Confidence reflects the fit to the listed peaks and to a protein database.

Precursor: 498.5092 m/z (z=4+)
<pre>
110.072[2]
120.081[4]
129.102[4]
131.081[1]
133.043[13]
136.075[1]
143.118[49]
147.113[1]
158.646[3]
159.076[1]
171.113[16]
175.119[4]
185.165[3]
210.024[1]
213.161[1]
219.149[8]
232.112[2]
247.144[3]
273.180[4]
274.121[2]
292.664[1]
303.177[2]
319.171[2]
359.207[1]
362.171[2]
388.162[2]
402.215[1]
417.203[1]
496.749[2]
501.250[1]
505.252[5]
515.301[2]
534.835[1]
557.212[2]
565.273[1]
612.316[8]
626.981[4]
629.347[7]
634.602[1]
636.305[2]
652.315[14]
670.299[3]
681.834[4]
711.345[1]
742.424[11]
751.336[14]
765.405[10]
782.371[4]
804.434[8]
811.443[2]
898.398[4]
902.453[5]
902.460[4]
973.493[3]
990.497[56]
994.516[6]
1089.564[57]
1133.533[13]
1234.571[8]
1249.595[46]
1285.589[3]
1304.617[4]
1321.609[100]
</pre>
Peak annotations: 175.12 -> y1 +R; 273.18 -> y4++ +RLT; 359.21 -> y6++ +GD; 804.43 -> y7 +S; 990.50 -> y9 +GE; 1089.56 -> y10 +V; 1249.60 -> y11 +C[Carbamidomethyl]; 417.20 -> y11+++; 681.83 -> y12++ +I; 402.22 -> b3 +KLC[Carbamidomethyl]; 515.30 -> b4 +L; 629.35 -> b5 +N; 742.42 -> b6 +I; 902.46 -> b7 +C[Carbamidomethyl]; 612.32 -> b5-NH3; 388.16 -> internal C[Carbamidomethyl]LN; 501.25 -> internal LC[Carbamidomethyl]LN; 133.04 -> immonium C(cam)
Ranking:
  KLC[Carbamidomethyl]LNIC[Carbamidomethyl]VGESGDRLTR 99%
Modified residues: carbamidomethylation on C3 and carbamidomethylation on C7 | Elemental formula: C81H143N27O27S2 | Theoretical neutral mass: 1990.0088 Da | Protein: Large ribosomal subunit protein uL5 (RPL11, P62913) | Observed mass: 1990.008 Da

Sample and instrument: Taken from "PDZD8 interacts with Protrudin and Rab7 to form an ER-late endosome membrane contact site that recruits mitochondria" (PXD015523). The sample was taken from Homo sapiens. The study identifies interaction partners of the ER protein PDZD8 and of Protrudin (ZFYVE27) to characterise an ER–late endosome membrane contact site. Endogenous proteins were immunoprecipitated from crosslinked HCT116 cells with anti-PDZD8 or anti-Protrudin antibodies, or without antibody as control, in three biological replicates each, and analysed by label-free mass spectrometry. Experimental condition: strain: HCT116; material: cells; treatment: DSP crosslinking; extract: immunoprecipitation, on-bead tryptic digest. The protein sample was treated with trypsin for digestion. Measured on Q Exactive Plus. Fragments with a clear isotope pattern were recalculated as singly charged ions.